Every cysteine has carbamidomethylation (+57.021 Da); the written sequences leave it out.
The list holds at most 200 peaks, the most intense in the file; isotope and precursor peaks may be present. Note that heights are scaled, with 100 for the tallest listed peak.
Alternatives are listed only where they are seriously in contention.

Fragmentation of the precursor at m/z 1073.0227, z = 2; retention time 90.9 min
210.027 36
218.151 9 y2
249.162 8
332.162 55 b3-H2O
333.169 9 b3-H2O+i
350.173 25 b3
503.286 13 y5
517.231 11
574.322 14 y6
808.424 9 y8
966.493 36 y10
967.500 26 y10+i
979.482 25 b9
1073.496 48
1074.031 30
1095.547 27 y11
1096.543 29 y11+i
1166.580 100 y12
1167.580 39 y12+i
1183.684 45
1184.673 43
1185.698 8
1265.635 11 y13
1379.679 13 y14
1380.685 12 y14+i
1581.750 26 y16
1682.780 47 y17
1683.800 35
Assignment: VSYITSDNVAEGTYAADAVAK - near certain, 99%
Modifications: none
Theoretical neutral mass: 2144.0273 Da
Mass error: +1.6 ppm
Matched intensity: 66%
Cleavages seen: 12 of 20
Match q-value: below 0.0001
Residues the ladder does not order: V1-Y3, S6-D7, G12-T13, Y14-A15, D17-V19, A20-K21

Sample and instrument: Proteins were subjected to digestion with trypsin. The measurements were made on Q Exactive.